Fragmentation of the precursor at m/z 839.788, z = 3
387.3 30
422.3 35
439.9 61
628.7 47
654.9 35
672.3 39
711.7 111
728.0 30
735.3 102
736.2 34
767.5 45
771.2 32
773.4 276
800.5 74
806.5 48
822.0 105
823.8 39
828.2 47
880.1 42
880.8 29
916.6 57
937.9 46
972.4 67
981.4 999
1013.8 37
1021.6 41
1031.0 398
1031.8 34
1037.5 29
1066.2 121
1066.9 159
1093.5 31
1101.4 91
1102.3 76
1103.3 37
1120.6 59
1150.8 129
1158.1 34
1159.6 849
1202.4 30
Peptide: TVDAAVSDAESELKSTLGDKIVIR 99%
Modifications: none; Monoisotopic mass: 2516.3334 Da; Intensity explained: 62%; Cleavages seen: 5 of 23; Stretches of unproven order: T1-V2, D3-A5, S7-D8, A9-L17, G18-R24
Fragment assignments:
mz,ion
773.4,y22^3
800.5,y7
880.1,y16^2
981.4,y18^2
1031.0,y19^2
1066.2,b21^2 or y20^2
1101.4,y21^2 or y10
1159.6,y22^2

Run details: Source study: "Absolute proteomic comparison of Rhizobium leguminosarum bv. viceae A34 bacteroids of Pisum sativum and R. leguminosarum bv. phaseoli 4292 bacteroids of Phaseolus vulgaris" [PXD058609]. Conditions of this sample: material: root nodule bacteroids. Proteolytic enzyme: trypsin. Mass spectrometer LTQ Orbitrap, fragmentation CID. MS2 resolution: low (0.5 m/z tolerance).